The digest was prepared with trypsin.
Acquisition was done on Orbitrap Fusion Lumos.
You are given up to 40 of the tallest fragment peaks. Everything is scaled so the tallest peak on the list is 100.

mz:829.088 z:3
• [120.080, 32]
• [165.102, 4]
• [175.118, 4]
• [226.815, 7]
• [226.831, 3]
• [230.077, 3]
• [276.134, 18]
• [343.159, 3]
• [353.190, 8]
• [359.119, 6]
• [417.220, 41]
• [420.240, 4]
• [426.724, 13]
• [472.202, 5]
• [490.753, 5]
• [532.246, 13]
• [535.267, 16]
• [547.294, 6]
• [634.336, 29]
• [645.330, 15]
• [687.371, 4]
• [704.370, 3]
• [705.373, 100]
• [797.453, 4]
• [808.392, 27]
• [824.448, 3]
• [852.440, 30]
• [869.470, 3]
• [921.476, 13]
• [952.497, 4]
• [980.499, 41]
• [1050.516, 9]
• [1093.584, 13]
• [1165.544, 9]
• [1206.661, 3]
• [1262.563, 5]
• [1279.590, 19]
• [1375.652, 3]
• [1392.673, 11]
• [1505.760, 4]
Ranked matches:
#1 (+304.21)-DDVAFQIINDELYLDGNAR (0.99)
Modifications: a TMTpro tag on the N-terminus
Chemical formula: C103[13C]7H170N26[15N]2O37
Matched intensity: 89%
Bonds covered: 16 of 18
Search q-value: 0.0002
Precursor neutral mass: 2484.242 Da
Residues the ladder does not order: G16-A18
Explained peaks: [(120.08, "imm F"), (175.12, "y1"), (230.08, "int. ND"), (276.13, "int. FQ"), (343.16, "int. IND"), (359.12, "int. NDE"), (417.22, "y4"), (420.24, "b1"), (472.20, "int. INDE"), (532.25, "y5"), (535.27, "b2"), (634.34, "b3"), (645.33, "y6"), (705.37, "b4"), (808.39, "y7"), (824.45, "a5"), (852.44, "b5"), (921.48, "y8"), (952.50, "a6"), (980.50, "b6"), (1050.52, "y9"), (1093.58, "b7"), (1165.54, "y10"), (1206.66, "b8"), (1262.56, "y11-NH3"), (1279.59, "y11"), (1375.65, "y12-NH3"), (1392.67, "y12"), (1505.76, "y13")]